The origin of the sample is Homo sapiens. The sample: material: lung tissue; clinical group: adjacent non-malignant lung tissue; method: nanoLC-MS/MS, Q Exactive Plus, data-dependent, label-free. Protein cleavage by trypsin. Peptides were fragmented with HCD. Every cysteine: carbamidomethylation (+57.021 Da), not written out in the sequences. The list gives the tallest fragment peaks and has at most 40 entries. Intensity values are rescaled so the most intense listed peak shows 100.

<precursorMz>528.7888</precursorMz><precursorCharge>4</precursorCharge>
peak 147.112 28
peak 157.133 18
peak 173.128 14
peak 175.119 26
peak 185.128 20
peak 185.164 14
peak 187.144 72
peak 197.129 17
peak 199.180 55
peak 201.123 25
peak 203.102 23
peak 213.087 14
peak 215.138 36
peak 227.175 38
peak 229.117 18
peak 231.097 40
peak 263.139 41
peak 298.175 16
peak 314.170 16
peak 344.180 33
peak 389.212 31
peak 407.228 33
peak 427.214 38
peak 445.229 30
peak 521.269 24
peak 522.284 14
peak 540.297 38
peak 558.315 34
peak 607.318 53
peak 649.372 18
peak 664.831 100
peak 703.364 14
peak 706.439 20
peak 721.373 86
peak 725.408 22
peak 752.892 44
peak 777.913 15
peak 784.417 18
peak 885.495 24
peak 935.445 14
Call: TLTELILDAQEHVKNPYK (0.99)
PTMs: none; Chemical formula: C95H154N24O30; Theoretical neutral mass: 2111.1263 Da; Explained intensity: 74%; Protein match: Nucleolar transcription factor 1 (UBTF, P17480); Position in protein: 84-101; Observed mass: 2111.126 Da; Order taken from the database: T1-L2, T3-E4, A9-E11, H12-V13, P16-Y17
Matched peaks: 147.112: y1, 187.144: a2, 197.129: b2-H2O, 199.180: int. LI-CO, 201.123: int. LD-CO, 203.102: int. TE-CO, 213.087: int. TE-H2O, 215.138: b2, 227.175: int. LI, 229.117: int. LD, 231.097: int. TE, 298.175: b3-H2O, 344.180: int. LTE, 407.228: y3, 427.214: b4-H2O, 445.229: b4, 521.269: y4, 540.297: b5-H2O, 558.315: b5, 607.318: y10^2, 649.372: y5, 664.831: y11^2, 721.373: y12^2, 777.913: y13^2, 885.495: y7